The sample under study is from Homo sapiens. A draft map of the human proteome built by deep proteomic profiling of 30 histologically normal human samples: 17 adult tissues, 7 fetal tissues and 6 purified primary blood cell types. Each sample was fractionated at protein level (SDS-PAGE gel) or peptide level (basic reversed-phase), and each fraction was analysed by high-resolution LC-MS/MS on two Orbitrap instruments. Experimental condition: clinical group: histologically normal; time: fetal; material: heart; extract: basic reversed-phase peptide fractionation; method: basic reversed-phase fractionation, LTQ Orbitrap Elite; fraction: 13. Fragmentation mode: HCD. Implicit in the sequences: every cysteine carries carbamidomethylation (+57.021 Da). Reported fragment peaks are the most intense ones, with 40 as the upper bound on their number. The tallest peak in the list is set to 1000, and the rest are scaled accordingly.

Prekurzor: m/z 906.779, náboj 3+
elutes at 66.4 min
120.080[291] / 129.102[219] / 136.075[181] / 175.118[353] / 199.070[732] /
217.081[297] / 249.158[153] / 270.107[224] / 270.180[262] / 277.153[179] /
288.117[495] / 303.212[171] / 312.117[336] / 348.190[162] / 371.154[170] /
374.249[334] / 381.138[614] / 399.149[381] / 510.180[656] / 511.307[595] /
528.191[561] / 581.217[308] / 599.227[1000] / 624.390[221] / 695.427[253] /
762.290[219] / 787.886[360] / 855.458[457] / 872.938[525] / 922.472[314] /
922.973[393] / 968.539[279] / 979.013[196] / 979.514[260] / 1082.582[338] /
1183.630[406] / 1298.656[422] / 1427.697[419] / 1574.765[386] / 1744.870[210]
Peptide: (pyro)-QEASEAYLVGLFEDTNLCAIHAKR
ID confidence: confident, 99%
Runners-up: none
Monoisotopic mass: 2717.3119 Da
Matched intensity: 98%
Bonds covered: 20 of 23
Order taken from the database: Q1-A3, G10-L11
Peak annotations: 120.080 = immonium F; 136.075 = immonium Y; 175.118 = y1; 199.070 = int(SE-H2O); 217.081 = int(SE); 249.158 = int(YL-CO); 270.107 = int(EAS-H2O); 270.180 = int(LVG); 277.153 = int(YL); 288.117 = int(EAS); 303.212 = y2; 312.117 = b3; 348.190 = int(AYL); 371.154 = a4; 374.249 = y3; 381.138 = b4-H2O; 399.149 = b4; 510.180 = b5-H2O; 511.307 = y4; 528.191 = b5; 581.217 = b6-H2O; 599.227 = b6; 624.390 = y5; 695.427 = y6; 762.290 = b7; 787.886 = y13(2+); 855.458 = y7; 872.938 = y15(2+); 922.472 = y16(2+); 922.973 = y16(2+) iso1; 968.539 = y8; 979.013 = y17(2+); 979.514 = y17(2+) iso1; 1082.582 = y9; 1183.630 = y10; 1298.656 = y11; 1427.697 = y12; 1574.765 = y13; 1744.870 = y15